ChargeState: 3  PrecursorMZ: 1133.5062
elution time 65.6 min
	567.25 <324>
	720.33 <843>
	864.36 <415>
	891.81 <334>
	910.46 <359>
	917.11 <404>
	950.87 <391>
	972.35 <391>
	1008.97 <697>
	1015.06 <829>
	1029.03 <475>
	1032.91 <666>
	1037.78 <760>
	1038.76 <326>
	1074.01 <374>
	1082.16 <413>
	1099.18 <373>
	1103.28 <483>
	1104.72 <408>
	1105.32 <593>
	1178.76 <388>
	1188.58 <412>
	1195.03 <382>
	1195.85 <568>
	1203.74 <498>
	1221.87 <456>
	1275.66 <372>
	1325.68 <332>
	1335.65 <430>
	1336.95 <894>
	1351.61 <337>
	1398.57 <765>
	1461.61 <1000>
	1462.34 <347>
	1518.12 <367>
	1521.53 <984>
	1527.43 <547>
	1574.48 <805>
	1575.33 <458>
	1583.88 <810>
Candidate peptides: {"[+27.9949]-EAESC[+57.0215]DC[+57.0215]LQGFQIC[+57.0215]HSLGGGTGSGMGTLLISK": "low"}
Neutral mass: 3397.497 Da
Ion assignments:
* 1221.87 = y13
* 1335.65 = y15
* 917.11 = y19++
* 1037.78 = y21++
* 1203.74 = y24++
* 1521.53 = y29++
* 720.33 = b6
* 1032.91 = b17++
* 1325.68 = b11 or b25-H2O++

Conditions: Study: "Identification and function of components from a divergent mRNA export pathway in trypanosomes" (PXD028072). The analysed material came from Trypanosoma cruzi Dm28c. Sample conditions: strain: Dm28c; genotype: wild type. Digestion enzyme: trypsin. For these measurements the instrument was LTQ Orbitrap XL ETD. MS2 resolution: low (0.5 m/z tolerance).